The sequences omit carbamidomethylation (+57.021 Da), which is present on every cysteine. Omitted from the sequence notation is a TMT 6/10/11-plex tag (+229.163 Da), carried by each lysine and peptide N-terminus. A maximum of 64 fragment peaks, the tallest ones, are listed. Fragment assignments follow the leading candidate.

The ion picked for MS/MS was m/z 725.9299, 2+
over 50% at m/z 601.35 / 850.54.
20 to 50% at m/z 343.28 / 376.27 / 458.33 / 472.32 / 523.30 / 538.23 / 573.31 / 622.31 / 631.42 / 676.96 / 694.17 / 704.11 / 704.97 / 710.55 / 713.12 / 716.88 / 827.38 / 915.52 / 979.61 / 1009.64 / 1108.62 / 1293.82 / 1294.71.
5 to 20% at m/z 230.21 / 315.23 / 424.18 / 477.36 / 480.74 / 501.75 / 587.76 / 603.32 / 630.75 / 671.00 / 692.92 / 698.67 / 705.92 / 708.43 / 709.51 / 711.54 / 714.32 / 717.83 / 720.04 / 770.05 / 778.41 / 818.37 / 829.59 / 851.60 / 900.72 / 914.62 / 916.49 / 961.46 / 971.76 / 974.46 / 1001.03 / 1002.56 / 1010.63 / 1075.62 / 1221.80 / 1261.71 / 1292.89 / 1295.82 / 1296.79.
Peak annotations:
* 376.27 = y1+ +K
* 477.36 = y2+ +T
* 850.54 = y5+ +PYL
* 979.61 = y6+ +E
* 1108.62 = y7+ +E
* 343.28 = b1+ +L
* 472.32 = b2+ +E
* 601.35 = b3+ +E
* 974.46 = b6+ +PYL
* 1075.62 = b7+ +T
* 315.23 = a1+
* 573.31 = a3+ or y3-NH3+
* 716.88 = precursor-H2O++
* 851.60 = y5+ M+1
Possible peptides: {"LEEPYLTK": "almost certain"}
Elemental formula: C62[13C]8H113N11[15N]2O19; Mass error: -2.2 ppm; Matched intensity: 33%; Cleavages seen: 5 of 7; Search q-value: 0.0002; Protein's organism: Rattus norvegicus

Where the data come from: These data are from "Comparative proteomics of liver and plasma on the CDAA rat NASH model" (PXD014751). organism=Rattus norvegicus. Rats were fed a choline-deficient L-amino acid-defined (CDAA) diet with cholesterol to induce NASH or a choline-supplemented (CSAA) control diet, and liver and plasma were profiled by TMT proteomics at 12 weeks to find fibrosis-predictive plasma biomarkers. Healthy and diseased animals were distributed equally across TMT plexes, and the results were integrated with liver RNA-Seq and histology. Digestion of the proteins employed trypsin. Note that the data were acquired on Orbitrap Fusion Lumos with CID fragmentation. The fragment scans are low resolution (about ±0.5 m/z).